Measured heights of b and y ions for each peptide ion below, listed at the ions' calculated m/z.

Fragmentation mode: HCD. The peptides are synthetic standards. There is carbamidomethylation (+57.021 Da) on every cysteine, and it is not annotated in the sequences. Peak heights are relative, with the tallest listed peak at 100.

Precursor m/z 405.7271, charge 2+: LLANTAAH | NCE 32
```text
156.077 / 100.00 (y(1))
227.114 / 58.01 (y(2))
227.175 / 37.99 (b(2))
257.124 / 3.00 (y(5)^2)
298.151 / 20.00 (y(3))
298.213 / 3.00 (b(3))
399.199 / 20.00 (y(4))
513.242 / 21.00 (y(5))
584.279 / 87.01 (y(6))
697.363 / 27.00 (y(7))
```

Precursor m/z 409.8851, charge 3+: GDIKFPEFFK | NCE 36
```text
147.113 / 87.99 (y(1))
173.056 / 29.00 (b(2))
221.128 / 2.00 (y(3)^2)
286.140 / 2.00 (b(3))
294.181 / 100.00 (y(2))
334.176 / 13.00 (y(5)^2)
414.235 / 12.00 (b(4))
441.250 / 79.98 (y(3))
471.758 / 6.00 (y(7)^2)
561.303 / 49.00 (b(5))
570.292 / 25.00 (y(4))
667.345 / 99.02 (y(5))
814.413 / 37.01 (y(6))
942.508 / 5.00 (y(7))
```

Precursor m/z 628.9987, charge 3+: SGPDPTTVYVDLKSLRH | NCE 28
```text
145.061 / 4.00 (b(2))
156.077 / 11.00 (y(1))
242.114 / 5.00 (b(3))
312.178 / 2.00 (y(2))
320.698 / 1.00 (y(5)^2)
357.140 / 15.00 (b(4))
377.240 / 9.00 (y(6)^2)
425.262 / 1.00 (y(3))
434.754 / 2.00 (y(7)^2)
484.288 / 1.00 (y(8)^2)
512.294 / 8.00 (y(4))
565.819 / 5.00 (y(9)^2)
615.354 / 5.00 (y(10)^2)
640.389 / 4.00 (y(5))
665.878 / 10.00 (y(11)^2)
716.401 / 9.00 (y(12)^2)
753.473 / 4.00 (y(6))
764.928 / 100.00 (y(13)^2)
822.441 / 18.01 (y(14)^2)
865.460 / 1.00 (b(16)^2)
868.500 / 6.00 (y(7))
870.968 / 6.00 (y(15)^2)
967.568 / 3.00 (y(8))
1130.632 / 6.00 (y(9))
1229.700 / 1.00 (y(10))
```